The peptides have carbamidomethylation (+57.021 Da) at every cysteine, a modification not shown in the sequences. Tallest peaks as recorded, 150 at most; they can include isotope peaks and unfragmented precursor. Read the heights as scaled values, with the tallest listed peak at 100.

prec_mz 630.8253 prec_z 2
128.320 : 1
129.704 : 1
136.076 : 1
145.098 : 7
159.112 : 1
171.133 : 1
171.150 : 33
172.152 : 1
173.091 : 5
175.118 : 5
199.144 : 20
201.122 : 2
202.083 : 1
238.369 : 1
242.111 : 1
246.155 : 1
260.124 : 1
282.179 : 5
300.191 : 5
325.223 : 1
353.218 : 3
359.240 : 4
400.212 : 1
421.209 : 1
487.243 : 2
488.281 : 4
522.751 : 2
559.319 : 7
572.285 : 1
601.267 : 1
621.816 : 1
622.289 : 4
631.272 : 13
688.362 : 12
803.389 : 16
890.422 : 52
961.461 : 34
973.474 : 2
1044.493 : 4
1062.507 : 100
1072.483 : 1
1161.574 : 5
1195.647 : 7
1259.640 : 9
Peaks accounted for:
175.118 → y1 +R
246.155 → y2 +A
359.240 → y3 +L
488.281 → y4 +E
559.319 → y5 +A
688.362 → y6 +E
803.389 → y7 +D
890.422 → y8 +S
961.461 → y9 +A
1062.507 → y10 +T
1161.574 → y11 +V
199.144 → b2 +VV
300.191 → b3 +T
1044.493 → y10-H2O
522.751 → y10-H2O++
572.285 → y11-H2O++
282.179 → b3-H2O
353.218 → b4-H2O
171.150 → a2
621.816 → prec-H2O++
145.098 → int. TA-CO
173.091 → int. TA
201.122 → int. VT
260.124 → int. TAS
172.152 → a2 isotope
Best hit: VVTASDEAELAR, probability 0.99
Mods: none
Chemical formula: C52H89N15O21
Calculated mass: 1259.6357 Da
Mass error: +0.2 ppm
Intensity explained: 87%
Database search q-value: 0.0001
Residues the ladder does not order: none

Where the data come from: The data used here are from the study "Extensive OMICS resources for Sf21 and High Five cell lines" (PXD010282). The study's record names Spodoptera frugiperda and Trichoplusia ni. Conditions of this sample: strain: High Five; material: cells; extract: tryptic peptides, high pH reversed-phase prefractionated; method: MaxQuant Andromeda peak list, HCD FTMS. Protein digestion was performed with trypsin. Fragments with a clear isotope pattern were recalculated as singly charged ions.